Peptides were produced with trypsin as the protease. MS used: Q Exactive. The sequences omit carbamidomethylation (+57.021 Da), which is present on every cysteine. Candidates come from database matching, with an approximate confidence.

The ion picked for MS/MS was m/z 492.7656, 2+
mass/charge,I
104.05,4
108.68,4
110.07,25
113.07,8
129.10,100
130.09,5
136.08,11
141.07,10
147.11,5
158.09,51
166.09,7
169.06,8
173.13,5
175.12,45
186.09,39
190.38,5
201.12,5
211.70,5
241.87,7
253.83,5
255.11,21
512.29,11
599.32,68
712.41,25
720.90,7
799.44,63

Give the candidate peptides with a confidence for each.
NASISSIHR
Probability correct: 99%
Close rivals: none found

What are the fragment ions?
175.12 y1, 512.29 y4, 599.32 y5, 712.41 y6, 799.44 y7, 186.09 b2, 169.06 b2-NH3, 255.11 b3-H2O, 158.09 a2, 173.13 internal-SI-CO, 201.12 internal-SI, 110.07 imm(H)

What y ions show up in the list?
y1, y4, y5, y6 and y7.

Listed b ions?
b2.